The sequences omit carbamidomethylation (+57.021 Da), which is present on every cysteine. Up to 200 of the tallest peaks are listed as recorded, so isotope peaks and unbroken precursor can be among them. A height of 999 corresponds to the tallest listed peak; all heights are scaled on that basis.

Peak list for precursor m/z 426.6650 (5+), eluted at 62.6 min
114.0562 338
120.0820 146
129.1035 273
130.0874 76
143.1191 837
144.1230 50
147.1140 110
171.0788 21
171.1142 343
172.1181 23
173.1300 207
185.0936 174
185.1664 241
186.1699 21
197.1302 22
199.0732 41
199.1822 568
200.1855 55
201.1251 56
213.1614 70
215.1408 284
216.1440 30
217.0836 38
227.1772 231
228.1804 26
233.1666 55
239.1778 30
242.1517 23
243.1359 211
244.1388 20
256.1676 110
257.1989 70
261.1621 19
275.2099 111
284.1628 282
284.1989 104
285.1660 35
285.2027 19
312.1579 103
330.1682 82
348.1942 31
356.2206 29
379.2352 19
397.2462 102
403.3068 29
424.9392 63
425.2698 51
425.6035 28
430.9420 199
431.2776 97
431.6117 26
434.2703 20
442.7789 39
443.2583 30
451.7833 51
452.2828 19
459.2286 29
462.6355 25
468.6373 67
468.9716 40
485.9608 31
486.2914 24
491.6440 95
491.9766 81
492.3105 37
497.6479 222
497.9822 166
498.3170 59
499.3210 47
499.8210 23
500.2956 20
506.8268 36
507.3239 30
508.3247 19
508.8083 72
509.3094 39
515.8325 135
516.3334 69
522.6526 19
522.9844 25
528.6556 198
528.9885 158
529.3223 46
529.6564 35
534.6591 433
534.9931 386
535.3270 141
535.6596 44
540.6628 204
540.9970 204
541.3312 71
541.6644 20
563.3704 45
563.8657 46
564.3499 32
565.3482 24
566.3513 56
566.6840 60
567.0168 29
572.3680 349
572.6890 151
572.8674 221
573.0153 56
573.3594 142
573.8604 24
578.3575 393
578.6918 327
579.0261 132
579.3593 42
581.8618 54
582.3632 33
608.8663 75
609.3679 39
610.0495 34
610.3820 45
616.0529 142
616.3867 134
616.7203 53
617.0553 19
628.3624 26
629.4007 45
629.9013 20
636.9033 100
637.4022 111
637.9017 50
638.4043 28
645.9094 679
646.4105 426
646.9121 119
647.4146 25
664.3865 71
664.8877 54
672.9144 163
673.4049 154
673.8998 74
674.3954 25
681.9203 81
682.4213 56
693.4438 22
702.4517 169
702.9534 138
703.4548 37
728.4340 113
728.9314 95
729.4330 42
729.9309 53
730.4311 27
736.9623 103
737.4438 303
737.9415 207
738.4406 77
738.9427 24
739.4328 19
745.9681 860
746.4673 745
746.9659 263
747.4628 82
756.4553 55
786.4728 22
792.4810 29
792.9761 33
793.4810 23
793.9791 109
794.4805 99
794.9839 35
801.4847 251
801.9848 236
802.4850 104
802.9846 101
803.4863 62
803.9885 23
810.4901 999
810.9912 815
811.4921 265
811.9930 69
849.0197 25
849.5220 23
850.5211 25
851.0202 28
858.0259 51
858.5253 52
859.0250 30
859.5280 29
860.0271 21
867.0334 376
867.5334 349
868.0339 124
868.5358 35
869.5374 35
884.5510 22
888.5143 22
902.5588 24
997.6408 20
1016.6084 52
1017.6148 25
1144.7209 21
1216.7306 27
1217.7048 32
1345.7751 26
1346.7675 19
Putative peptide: (ac)-AAVILESIFLKRSQQKKK
Confidence: 99%
Lower-ranked matches: nothing close
Formula: C97H169N27O26 | Monoisotopic mass: 2128.2732 Da | Explained intensity: 72% | Backbone bonds with an ion: 13 of 17 | From protein: Tyrosine-protein kinase BTK (BTK, Q06187) | Position in protein: 2-19 | Taxon: Homo sapiens
Matched peaks: 810.49 = y(13)²⁺; 745.97 = y(12)²⁺; 143.12 = AV-CO internal; 810.99 = y(13)²⁺ M+1; 746.47 = y(12)²⁺ M+1; 645.91 = y(10)²⁺; 199.18 = IL-CO internal; 646.41 = y(10)²⁺ M+1; 578.36 = y(14)³⁺; 867.03 = y(14)²⁺; 867.53 = y(14)²⁺ M+1; 171.11 = AV internal; 114.06 = b(1); 578.69 = y(14)³⁺ M+1; 215.14 = LE-CO internal; 284.16 = b(3); 129.10 = y(1)-H2O; 811.49 = y(13)²⁺ M+2; 746.97 = y(12)²⁺ M+2; 801.48 = y(13)-H2O²⁺; 185.17 = VI-CO internal; 801.98 = y(13)-H2O²⁺ M+1; 227.18 = IL internal; 497.65 = y(12)³⁺; 243.14 = LE internal; 173.13 = SI-CO internal; 540.66 = y(13)³⁺; 541.00 = y(13)³⁺ M+1; 430.94 = y(10)³⁺; 185.09 = b(2); 702.45 = y(11)²⁺; 497.98 = y(12)³⁺ M+1; 120.08 = imm F; 616.05 = y(15)³⁺; 702.95 = y(11)²⁺ M+1; 515.83 = y(8)²⁺; 616.39 = y(15)³⁺ M+1; 579.03 = y(14)³⁺ M+2; 868.03 = y(14)²⁺ M+2; 646.91 = y(10)²⁺ M+2; 275.21 = y(2); 637.40 = y(10)-NH3²⁺; 147.11 = y(1); 256.17 = a(3); 284.20 = AVI internal; 802.49 = y(13)-H2O²⁺ M+2; 312.16 = LES-H2O internal; 736.96 = y(12)-H2O²⁺; 397.25 = b(4); 802.98 = y(13)-H2O²⁺ M+3; 636.90 = y(10)-H2O²⁺; 431.28 = y(10)³⁺ M+1; 747.46 = y(12)²⁺ M+3; 330.17 = LES internal; 130.09 = y(1)-NH3; 541.33 = y(13)³⁺ M+2; 213.16 = VI internal; 257.20 = y(2)-H2O; 811.99 = y(13)²⁺ M+3; 516.33 = y(8)²⁺ M+1; 468.64 = y(11)³⁺; 498.32 = y(12)³⁺ M+2; 201.13 = SI internal; 233.17 = IF-CO internal; 200.19 = IL-CO internal M+1; 616.72 = y(15)³⁺ M+2; 858.53 = y(14)-H2O²⁺ M+1; 451.78 = y(7)²⁺; 858.03 = y(14)-H2O²⁺; 144.12 = AV-CO internal M+1; 637.90 = y(10)-NH3²⁺ M+1; 563.87 = y(9)-NH3²⁺; 563.37 = y(9)-H2O²⁺; 579.36 = y(14)³⁺ M+3; 199.07 = ES-H2O internal; 468.97 = y(11)³⁺ M+1; 442.78 = y(7)-H2O²⁺; 217.08 = ES internal; 703.45 = y(11)²⁺ M+2; 506.83 = y(8)-H2O²⁺; 285.17 = b(3) M+1; 868.54 = y(14)²⁺ M+3; 348.19 = SIF internal; 216.14 = LE-CO internal M+1; 507.32 = y(8)-H2O²⁺ M+1; 859.03 = y(14)-H2O²⁺ M+2; 403.31 = y(3); 356.22 = ILE internal; 859.53 = y(14)-H2O²⁺ M+3; 638.40 = y(10)-NH3²⁺ M+2; 431.61 = y(10)³⁺ M+2; 228.18 = IL internal M+1; 647.41 = y(10)²⁺ M+3; 902.56 = y(7); 172.12 = AV internal M+1; 693.44 = y(11)-H2O²⁺; 884.55 = y(7)-H2O; 186.17 = VI-CO internal M+1; 244.14 = LE internal M+1; 500.30 = KRSQ internal; 541.66 = y(13)³⁺ M+3; 452.28 = y(7)²⁺ M+1; 617.06 = y(15)³⁺ M+3; 285.20 = AVI internal M+1; 261.16 = IF internal; 379.24 = b(4)-H2O

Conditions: The sample material stems from Homo sapiens. Digestion of the proteins employed trypsin. Fragmentation technique: HCD.